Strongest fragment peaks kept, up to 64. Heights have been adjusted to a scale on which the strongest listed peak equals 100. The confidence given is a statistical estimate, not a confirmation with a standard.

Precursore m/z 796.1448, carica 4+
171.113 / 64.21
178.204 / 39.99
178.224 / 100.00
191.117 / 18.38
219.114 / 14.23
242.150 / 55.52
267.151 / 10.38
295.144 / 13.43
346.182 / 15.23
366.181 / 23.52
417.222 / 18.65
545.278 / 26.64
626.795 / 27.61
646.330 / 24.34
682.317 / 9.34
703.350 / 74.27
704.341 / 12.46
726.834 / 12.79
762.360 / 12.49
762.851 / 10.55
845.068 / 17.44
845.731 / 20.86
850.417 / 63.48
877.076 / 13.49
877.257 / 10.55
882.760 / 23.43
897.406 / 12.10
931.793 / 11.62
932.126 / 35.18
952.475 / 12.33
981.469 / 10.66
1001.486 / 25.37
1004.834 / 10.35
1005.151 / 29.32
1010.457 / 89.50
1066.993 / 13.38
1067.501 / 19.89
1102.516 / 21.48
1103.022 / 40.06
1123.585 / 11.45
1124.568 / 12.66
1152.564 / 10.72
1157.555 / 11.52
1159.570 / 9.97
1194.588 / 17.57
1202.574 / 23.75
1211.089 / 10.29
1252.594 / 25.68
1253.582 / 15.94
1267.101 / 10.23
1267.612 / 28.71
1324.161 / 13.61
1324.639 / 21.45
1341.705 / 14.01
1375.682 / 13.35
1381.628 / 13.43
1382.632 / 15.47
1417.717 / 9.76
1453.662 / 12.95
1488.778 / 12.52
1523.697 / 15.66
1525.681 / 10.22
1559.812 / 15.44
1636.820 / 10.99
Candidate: AVAFFLESIAMHDIIAAEK(gg)C(cam)FGTGAAGNR (99%)
Modifications: a diglycine remnant of ubiquitin on K19 and carbamidomethylation on C20 | Molecular formula: C140H217N39O42S2 | Monoisotopic mass: 3180.5485 Da | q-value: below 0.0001 | Protein match: DNA-dependent protein kinase catalytic subunit (PRKDC, P78527) | Organism: Homo sapiens
What each peak is: 171.11 b2; 191.12 internal-AF-CO; 219.11 internal-AF; 242.15 b3; 267.15 internal-FF-CO; 295.14 internal-FF; 346.18 y3; 366.18 internal-AFF; 417.22 y4; 545.28 y6; 626.80 y11²⁺; 646.33 y7; 682.32 y12-H2O²⁺; 703.35 y8; 726.83 y13²⁺; 762.36 y14²⁺; 845.07 y23³⁺; 850.42 y9; 882.76 y24³⁺; 931.79 y25³⁺; 932.13 y25³⁺ M+1; 1001.49 y18²⁺; 1010.46 y10; 1066.99 y19²⁺; 1067.50 y19²⁺ M+1; 1102.52 y20²⁺; 1103.02 y20²⁺ M+1; 1157.56 b20-H2O²⁺; 1202.57 y22²⁺; 1252.59 y11; 1267.10 y23²⁺; 1267.61 y23²⁺ M+1; 1381.63 y12; 1382.63 y12 M+1; 1523.70 y14

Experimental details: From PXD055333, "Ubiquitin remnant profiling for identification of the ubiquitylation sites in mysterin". The origin of the sample is Homo sapiens. Conditions of this sample: strain: HEK293T; material: cells; genotype: mysterin RING finger mutant (H4014N) overexpression; extract: K-ε-GG ubiquitin remnant peptide enrichment. Protease used: trypsin. Acquired on Orbitrap Fusion Lumos with HCD.